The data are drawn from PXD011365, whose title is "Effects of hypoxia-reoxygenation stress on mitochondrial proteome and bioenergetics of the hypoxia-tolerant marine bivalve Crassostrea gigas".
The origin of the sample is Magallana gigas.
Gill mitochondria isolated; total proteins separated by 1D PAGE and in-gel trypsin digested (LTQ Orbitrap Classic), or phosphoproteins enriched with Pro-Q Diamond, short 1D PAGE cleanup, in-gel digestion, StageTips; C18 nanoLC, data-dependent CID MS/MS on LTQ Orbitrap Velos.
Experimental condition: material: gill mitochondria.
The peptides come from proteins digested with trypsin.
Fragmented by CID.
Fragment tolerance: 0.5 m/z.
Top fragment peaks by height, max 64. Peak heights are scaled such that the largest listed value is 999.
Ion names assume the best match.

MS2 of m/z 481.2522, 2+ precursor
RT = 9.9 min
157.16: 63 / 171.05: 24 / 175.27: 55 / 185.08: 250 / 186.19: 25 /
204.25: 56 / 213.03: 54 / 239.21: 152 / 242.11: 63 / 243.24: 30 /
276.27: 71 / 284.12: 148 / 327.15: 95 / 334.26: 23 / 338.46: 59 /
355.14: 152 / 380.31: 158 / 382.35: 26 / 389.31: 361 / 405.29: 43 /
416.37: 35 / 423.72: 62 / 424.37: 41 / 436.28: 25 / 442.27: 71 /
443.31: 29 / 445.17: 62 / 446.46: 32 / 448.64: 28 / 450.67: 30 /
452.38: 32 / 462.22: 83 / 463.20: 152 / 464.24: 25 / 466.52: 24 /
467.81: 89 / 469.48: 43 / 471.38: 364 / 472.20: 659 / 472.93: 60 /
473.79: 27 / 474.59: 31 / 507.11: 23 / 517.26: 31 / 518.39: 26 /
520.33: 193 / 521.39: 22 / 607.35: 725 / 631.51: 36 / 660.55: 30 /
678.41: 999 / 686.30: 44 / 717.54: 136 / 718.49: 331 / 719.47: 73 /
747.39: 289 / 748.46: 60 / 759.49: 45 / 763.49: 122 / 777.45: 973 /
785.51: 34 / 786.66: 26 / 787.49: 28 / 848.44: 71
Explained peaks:
175.27  y1 +R
276.27  y2 +T
405.29  y3 +E
520.33  y4 +D
607.35  y5 +S
678.41  y6 +A
777.45  y7 +V
389.31  y7++
848.44  y8 +A
185.08  b2 +LA
284.12  b3 +V
355.14  b4 +A
442.27  b5 +S
686.30  b7 +DE
787.49  b8 +T
380.31  y7-H2O++
424.37  b5-H2O
472.20  precursor-H2O++
443.31  b5 isotope
521.39  y4 isotope
Interpretation: LAVASDETR
Confidence: very high
Not ruled out: n/a
Calculated mass: 960.4876 Da | Precursor error: +2.3 ppm | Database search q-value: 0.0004 | Precursor neutral mass: 960.490 Da